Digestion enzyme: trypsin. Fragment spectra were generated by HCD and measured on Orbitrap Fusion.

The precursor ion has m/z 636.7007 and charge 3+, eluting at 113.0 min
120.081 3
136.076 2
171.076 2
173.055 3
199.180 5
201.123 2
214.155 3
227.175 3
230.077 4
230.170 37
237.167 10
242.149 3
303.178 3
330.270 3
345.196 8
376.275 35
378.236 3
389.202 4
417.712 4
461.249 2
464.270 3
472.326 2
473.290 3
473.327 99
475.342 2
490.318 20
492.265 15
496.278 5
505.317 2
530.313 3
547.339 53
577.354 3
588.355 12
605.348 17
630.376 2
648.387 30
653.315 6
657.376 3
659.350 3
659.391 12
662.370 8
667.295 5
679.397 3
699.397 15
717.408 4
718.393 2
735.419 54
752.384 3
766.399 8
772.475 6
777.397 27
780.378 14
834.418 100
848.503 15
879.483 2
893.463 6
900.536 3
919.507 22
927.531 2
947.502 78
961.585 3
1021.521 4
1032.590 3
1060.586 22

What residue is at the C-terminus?
Lysine, written K.

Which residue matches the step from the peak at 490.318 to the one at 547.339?
A difference of 57.021 is observed; it matches glycine (G), residue mass 57.021.

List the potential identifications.
1. [+229.1629]-DFLGDGLLLSTGNK[+229.1629] (confidence 99%)

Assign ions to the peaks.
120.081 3 immonium F
136.076 2 n/a
171.076 2 n/a
173.055 3 internal GD
199.180 5 internal LL-CO
201.123 2 internal LS
214.155 3 n/a
227.175 3 internal LL
230.077 4 internal GDG
230.170 37 tag ion
237.167 10 n/a
242.149 3 n/a
303.178 3 n/a
330.270 3 n/a
345.196 8 b1
376.275 35 y1
378.236 3 n/a
389.202 4 n/a
417.712 4 n/a
461.249 2 n/a
464.270 3 a2
472.326 2 n/a
473.290 3 y2-NH3
473.327 99 n/a
475.342 2 n/a
490.318 20 y2
492.265 15 b2
496.278 5 n/a
505.317 2 n/a
530.313 3 y3-NH3
547.339 53 y3
577.354 3 a3
588.355 12 n/a
605.348 17 b3
630.376 2 y4-H2O
648.387 30 y4
653.315 6 n/a
657.376 3 n/a
659.350 3 n/a
659.391 12 n/a
662.370 8 b4
667.295 5 n/a
679.397 3 n/a
699.397 15 n/a
717.408 4 y5-H2O
718.393 2 y5-NH3
735.419 54 y5
752.384 3 n/a
766.399 8 n/a
772.475 6 n/a
777.397 27 b5
780.378 14 n/a
834.418 100 b6
848.503 15 y6
879.483 2 n/a
893.463 6 n/a
900.536 3 n/a
919.507 22 a7
927.531 2 n/a
947.502 78 b7
961.585 3 y7
1021.521 4 n/a
1032.590 3 a8
1060.586 22 b8

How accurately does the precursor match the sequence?
The calculated m/z is 636.6996, so the error is +1.7 ppm.

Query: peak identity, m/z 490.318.
For m/z 490.318, the assignment is y2: the last 2 residues (NK), charge 1+.

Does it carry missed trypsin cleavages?
No site was missed.